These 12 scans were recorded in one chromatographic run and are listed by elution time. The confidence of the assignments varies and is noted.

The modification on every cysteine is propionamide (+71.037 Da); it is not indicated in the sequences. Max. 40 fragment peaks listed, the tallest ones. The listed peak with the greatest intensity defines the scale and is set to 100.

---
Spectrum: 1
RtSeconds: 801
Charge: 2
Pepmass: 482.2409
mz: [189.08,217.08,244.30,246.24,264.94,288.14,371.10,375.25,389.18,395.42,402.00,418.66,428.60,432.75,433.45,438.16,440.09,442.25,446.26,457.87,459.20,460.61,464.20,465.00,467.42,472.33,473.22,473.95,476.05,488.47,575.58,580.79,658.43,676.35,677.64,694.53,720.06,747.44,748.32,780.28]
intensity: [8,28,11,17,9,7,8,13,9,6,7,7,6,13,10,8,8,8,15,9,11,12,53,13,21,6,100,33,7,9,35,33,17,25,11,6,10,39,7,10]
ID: TDATSLEAR (0.99)
Calculated mass: 962.4669 Da; Explained intensity: 47%; Source protein: CO-methylating acetyl-CoA synthase (cdhC, A0A4P9CC37)
What each peak is: y2 (246.24), y3 (375.25), y5 (575.58), y6 (676.35), y7 (747.44), b2 (217.08), b3 (288.14), b4 (389.18), y6-H2O (658.43), b4-H2O (371.10), a2 (189.08), parent-H2O(2+) (473.22), y7 iso1 (748.32)

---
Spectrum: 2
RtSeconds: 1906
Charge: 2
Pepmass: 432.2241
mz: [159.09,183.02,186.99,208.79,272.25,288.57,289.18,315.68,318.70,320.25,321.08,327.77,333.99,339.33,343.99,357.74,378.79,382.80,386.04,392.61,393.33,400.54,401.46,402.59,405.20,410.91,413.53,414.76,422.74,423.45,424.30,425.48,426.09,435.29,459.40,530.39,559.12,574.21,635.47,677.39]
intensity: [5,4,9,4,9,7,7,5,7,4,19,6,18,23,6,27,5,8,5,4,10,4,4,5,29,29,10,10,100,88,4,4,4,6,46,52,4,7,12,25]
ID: DAFAGNLR (0.98)
Calculated mass: 862.4297 Da; Explained intensity: 49%; Source protein: Propanediol dehydratase small subunit PduE (pduE, A0A4V1GM22)
What each peak is: y4 (459.40), y5 (530.39), y6 (677.39), y6(2+) (339.33), b2 (186.99), b3 (333.99), b4 (405.20), b6-NH3 (559.12), a2 (159.09), parent-H2O(2+) (422.74)

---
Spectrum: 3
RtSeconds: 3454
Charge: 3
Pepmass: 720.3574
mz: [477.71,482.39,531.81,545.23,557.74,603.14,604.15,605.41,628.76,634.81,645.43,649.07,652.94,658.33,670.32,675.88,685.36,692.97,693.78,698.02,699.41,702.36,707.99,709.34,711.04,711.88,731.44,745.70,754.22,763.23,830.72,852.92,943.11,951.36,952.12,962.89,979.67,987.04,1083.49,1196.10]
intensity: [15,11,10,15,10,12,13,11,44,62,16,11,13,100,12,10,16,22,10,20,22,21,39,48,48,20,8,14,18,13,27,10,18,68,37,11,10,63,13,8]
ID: SVAPVEDVKGEAGTNAGGMLEK (0.60)
What each peak is: y15(2+) (731.44), y19(2+) (951.36), y19(3+) (634.81), y20(2+) (987.04), y20(3+) (658.33)

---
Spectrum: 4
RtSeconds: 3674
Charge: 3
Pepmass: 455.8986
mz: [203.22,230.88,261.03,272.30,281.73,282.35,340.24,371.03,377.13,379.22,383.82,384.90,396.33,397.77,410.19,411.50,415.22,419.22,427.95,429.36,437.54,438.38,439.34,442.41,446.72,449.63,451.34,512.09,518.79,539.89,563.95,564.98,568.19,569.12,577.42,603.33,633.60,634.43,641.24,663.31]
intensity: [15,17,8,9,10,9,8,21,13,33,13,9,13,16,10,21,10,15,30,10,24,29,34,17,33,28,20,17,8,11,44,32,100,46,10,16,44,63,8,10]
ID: VMDNLKEAFGNK (0.90)
Calculated mass: 1364.6758 Da; Explained intensity: 25%; Source protein: Elongation factor G (fusA, A0A4P9CBN8)
What each peak is: y2 (261.03), y10(2+) (568.19), y10(3+) (379.22), y11(2+) (633.60), b8(2+) (451.34), a2 (203.22)

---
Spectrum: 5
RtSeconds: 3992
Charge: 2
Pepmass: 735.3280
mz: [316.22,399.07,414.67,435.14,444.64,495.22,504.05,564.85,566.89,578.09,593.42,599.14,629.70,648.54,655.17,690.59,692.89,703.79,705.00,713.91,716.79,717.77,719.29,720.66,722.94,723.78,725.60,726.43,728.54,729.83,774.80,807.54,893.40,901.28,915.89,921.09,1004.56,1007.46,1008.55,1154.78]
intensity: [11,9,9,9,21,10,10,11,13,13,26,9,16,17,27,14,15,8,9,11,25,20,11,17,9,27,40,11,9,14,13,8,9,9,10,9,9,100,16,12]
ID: EGEFPGYESGLER (0.90)
Calculated mass: 1468.6470 Da; Explained intensity: 25%; Source protein: UDP-glucose 6-dehydrogenase (CPZ25_010915, A0A4V1GM26)
What each peak is: y6 (690.59), y9 (1007.46), y10 (1154.78), y10(2+) (578.09), b3 (316.22), y9 iso1 (1008.55)

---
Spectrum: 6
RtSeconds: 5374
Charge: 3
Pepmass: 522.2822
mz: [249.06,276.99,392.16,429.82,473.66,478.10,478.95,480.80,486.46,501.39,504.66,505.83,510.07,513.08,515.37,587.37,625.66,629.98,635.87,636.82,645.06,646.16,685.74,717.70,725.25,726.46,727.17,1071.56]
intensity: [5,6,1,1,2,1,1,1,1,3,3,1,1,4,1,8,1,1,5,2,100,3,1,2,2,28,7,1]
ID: IYDTTLNIIHYAK (0.90)
Calculated mass: 1563.8297 Da; Explained intensity: 77%; Source protein: Glu/Leu/Phe/Val dehydrogenase (CPZ25_019405, A0A4P9CF56)
What each peak is: y10(2+) (587.37), y11(2+) (645.06), y12(2+) (726.46), b2 (276.99), y4-NH3 (501.39), y11-H2O(2+) (635.87)

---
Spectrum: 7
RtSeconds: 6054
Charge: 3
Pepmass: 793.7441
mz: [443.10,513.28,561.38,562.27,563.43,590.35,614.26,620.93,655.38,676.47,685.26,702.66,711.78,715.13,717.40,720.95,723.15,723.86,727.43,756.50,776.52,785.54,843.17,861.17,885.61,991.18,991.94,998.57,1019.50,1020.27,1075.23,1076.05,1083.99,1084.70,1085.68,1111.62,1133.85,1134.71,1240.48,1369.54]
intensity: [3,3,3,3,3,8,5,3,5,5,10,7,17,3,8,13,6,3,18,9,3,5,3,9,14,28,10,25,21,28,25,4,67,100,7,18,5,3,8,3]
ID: IVEGPNPLMAELGAGGPATDVDKK (0.90)
Calculated mass: 2378.2152 Da; Explained intensity: 35%; Source protein: Butyryl-CoA:acetate CoA-transferase (CPZ25_020360, A0A4P9CD14)
What each peak is: y7 (776.52), y15(2+) (715.13), y18(2+) (885.61), y20(2+) (991.18), y21(2+) (1019.50), y22(2+) (1083.99), y22(3+) (723.15), y23(2+) (1133.85), y23(3+) (756.50), y22-H2O(2+) (1075.23)

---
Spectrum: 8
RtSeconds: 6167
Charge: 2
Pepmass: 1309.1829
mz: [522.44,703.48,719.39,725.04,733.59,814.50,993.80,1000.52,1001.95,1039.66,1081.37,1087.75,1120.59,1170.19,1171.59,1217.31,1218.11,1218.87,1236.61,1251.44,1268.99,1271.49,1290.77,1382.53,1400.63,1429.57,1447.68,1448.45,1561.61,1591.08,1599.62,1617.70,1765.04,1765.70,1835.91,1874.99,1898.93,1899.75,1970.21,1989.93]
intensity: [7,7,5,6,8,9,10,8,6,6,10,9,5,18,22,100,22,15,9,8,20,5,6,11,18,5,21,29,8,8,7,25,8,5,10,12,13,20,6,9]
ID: LAKGELLGAFGLTEPGAGTDASGQQTK (0.90)
Calculated mass: 2616.3395 Da; Explained intensity: 48%; Source protein: Acyl-CoA dehydrogenase (CPZ25_015210, A0A4P9CAK9)
What each peak is: y7 (719.39), y12 (1120.59), y15 (1447.68), y17 (1617.70), y18 (1765.04), y19 (1835.91), b10 (1000.52), b13 (1271.49), b14 (1400.63), b20 (1898.93), b21 (1970.21), y15-H2O (1429.57), y17-H2O (1599.62), b11-H2O (1039.66), b14-H2O (1382.53), b19-H2O (1765.70), y13 or y25(2+) (1217.31)

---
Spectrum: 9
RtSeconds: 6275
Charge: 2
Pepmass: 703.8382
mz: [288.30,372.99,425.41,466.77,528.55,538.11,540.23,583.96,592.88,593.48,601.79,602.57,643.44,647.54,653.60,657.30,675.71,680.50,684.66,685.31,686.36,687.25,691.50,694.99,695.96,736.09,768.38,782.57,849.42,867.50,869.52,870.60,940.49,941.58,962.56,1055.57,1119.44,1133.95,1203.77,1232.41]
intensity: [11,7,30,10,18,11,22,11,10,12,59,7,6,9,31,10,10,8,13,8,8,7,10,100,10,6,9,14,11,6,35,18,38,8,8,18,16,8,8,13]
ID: GFFDASELDHLR (0.99)
Calculated mass: 1405.6626 Da; Explained intensity: 74%; Source protein: Transketolase (CPZ25_010845, A0A4P9C8J2)
What each peak is: y2 (288.30), y3 (425.41), y4 (540.23), y5 (653.60), y6 (782.57), y7 (869.52), y8 (940.49), y9 (1055.57), y9(2+) (528.55), y10(2+) (601.79), y11(2+) (675.71), b5 (538.11), b8 (867.50), b10 (1119.44), b11 (1232.41), y10-H2O(2+) (592.88), b7-H2O (736.09), b8-H2O (849.42), parent-H2O(2+) (694.99), y7 iso1 (870.60), y8 iso1 (941.58)

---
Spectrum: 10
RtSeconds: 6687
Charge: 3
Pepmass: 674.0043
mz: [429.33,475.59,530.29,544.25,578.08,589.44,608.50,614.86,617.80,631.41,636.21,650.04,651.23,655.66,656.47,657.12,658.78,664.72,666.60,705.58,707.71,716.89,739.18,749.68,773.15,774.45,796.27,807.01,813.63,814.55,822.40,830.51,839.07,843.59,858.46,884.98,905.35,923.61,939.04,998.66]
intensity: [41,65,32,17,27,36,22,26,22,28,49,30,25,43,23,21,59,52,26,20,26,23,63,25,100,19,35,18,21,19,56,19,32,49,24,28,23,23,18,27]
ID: M[+15.9949]IQAEDSQGLTEILSNVR (0.90)
Calculated mass: 2018.9943 Da; Explained intensity: 10%; Source protein: Prephenate dehydrogenase (CPZ25_013970, A0A4P9CC05)
What each peak is: y7 (830.51), y12(2+) (658.78), b5 (589.44), b17(2+) (923.61)

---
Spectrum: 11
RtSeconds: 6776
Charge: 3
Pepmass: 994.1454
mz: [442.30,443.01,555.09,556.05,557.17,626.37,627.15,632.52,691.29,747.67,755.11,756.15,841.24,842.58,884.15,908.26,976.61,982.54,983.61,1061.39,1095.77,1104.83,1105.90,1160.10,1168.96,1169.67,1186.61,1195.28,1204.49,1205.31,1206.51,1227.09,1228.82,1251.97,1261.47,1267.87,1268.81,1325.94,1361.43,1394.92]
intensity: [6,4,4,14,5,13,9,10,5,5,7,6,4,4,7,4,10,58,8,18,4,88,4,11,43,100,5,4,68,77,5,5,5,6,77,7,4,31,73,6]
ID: QMAELAESQQELELLSEQYKAEQER (0.90)
Calculated mass: 2979.4131 Da; Explained intensity: 57%; Source protein: V-type ATP synthase subunit I (CPZ25_003355, A0A4P9C726)
What each peak is: y5 (632.52), y12(2+) (747.67), y17(2+) (1061.39), y18(2+) (1104.83), y19(2+) (1168.96), y20(2+) (1204.49), y21(2+) (1261.47), y21(3+) (841.24), y22(2+) (1325.94), y22(3+) (884.15), y23(2+) (1361.43), y19-H2O(2+) (1160.10), b4-H2O (442.30), b5-NH3 (556.05), b6-H2O (626.37), b5-NH3 iso1 (557.17)

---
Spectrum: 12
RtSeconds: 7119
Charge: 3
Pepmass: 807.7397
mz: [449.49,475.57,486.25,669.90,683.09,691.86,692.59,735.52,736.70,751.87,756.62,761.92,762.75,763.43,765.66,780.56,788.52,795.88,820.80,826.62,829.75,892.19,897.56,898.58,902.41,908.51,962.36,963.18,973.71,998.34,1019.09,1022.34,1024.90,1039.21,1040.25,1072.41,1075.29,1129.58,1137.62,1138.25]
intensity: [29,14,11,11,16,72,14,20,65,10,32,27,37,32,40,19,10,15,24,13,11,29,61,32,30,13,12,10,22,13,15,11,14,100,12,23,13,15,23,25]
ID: ELLDEYEFPGDDTPIVIGSALK (0.90)
Calculated mass: 2420.1999 Da; Explained intensity: 47%; Source protein: Elongation factor Tu (tuf, A0A2A5TGZ6)
What each peak is: y9 (897.56), y9(2+) (449.49), y10 (998.34), y14(2+) (691.86), y15(2+) (765.66), y16(2+) (829.75), b7 (892.19), b8 (1039.21), b13(2+) (762.75), b16-H2O(2+) (908.51), b20-H2O(2+) (1072.41), y9 iso1 (898.58), b8 iso1 (1040.25)

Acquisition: Organism(s): Eubacterium maltosivorans. Cells harvested at late exponential phase; in-stage-tip preparation with DTT reduction, acrylamide alkylation, on-tip trypsin digestion on C18 membranes; nanoLC-MS/MS on an LTQ-Orbitrap XL. Recorded for this sample: material: cells; time: late exponential phase. Protease for the digest: trypsin. The method of fragmentation was CID. Expect fragment mass errors of up to 0.5 m/z.